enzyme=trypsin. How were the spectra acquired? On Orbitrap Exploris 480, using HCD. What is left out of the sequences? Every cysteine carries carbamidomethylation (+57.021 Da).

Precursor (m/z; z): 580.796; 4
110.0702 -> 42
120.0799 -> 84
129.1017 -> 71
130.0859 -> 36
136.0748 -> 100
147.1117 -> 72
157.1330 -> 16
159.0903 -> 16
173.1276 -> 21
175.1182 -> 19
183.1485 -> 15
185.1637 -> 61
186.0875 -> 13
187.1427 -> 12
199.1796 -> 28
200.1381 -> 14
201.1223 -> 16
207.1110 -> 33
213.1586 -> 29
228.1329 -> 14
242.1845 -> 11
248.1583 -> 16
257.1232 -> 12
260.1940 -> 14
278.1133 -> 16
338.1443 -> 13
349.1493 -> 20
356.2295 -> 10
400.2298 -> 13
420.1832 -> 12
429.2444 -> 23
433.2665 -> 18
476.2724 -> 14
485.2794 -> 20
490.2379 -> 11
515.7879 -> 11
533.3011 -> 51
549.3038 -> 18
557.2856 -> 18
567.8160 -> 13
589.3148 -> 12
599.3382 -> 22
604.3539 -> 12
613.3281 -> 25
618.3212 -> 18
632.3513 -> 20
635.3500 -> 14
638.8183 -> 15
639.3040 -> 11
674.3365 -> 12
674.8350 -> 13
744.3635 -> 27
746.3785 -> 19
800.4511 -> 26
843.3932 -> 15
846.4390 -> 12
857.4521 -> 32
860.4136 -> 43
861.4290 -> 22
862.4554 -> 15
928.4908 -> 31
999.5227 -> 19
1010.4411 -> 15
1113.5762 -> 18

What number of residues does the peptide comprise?
It has 20 residues.

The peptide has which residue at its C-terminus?
Lysine, i.e. K.

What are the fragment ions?
ion	m/z
y1 +K	147.1117
y2 +T	248.1583
y4 +DI	476.2724
y5 +H	613.3281
y6 +M	744.3635
y7 +L	857.4521
y8 +A	928.4908
y9 +A	999.5227
y10 +N	1113.5762
y10 2+	557.2856
y11 2+ +Y	638.8183
y12 2+ +A	674.3365
b2 +KI	242.1845
b3 +N	356.2295
b5 +FD	618.3212
b6 +Q	746.3785
b7 +N	860.4136
y1-H2O	129.1017
y1-NH3	130.0859
b4-H2O	485.2794
b7-NH3	843.3932
int. NA	186.0875
int. IN-CO	200.1381
int. IN	228.1329
int. NAA	257.1232
int. YN	278.1133
int. AYN	349.1493
int. AYNA	420.1832
imm H	110.0702
imm F	120.0799
imm Y	136.0748
y12 2+ 13C	674.8350

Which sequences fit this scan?
KINFDQNIAYNAALMHDITK 99%

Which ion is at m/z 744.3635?
mz=744.3635; ion=y6; description=the last 6 residues (MHDITK), charge 1+